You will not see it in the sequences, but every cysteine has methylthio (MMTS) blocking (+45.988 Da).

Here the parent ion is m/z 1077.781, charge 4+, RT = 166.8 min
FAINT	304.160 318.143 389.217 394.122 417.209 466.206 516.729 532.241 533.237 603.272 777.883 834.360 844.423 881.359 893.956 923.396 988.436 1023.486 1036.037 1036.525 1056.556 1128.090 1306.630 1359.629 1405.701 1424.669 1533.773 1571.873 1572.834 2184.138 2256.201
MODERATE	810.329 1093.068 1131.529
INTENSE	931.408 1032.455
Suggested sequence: SFKDQALSNAHFLLDVLNGIAPGYVDYDLVTPGNTEEER [fairly confident]
PTMs: none
Chemical formula: C192H291N49O64
Calculated mass: 4307.1022 Da
Intensity explained: 69%
Bonds covered: 11 of 38
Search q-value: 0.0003
Protein match: Fimbrin (SAC6, P32599)
Location: 559-597
Neutral mass: 4307.095 Da
Order taken from the database: S1-D15, L17-G19, P22-Y27, D28-L29, G33-E37, E38-R39
What each peak is: 304.160: y2 | 318.143: internal-PGY | 394.122: internal-DYD | 417.209: internal-PGYV | 466.206: y8^2 | 516.729: y9^2 | 532.241: internal-PGYVD | 834.360: y7 | 844.423: b15^2 | 893.956: b16^2 | 931.408: y8 | 1032.455: y9 | 1036.037: b19^2 | 1128.090: b21^2 | 1131.529: y10 | 1359.629: y12 | 2184.138: b20

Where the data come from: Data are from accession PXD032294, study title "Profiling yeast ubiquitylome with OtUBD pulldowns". The sample was sourced from Saccharomyces cerevisiae. The sample: material: whole cell lysate, affinity pulldown eluate; medium: YPD; time: mid-exponential phase. The protein sample was treated with trypsin for digestion. Measured on Q Exactive.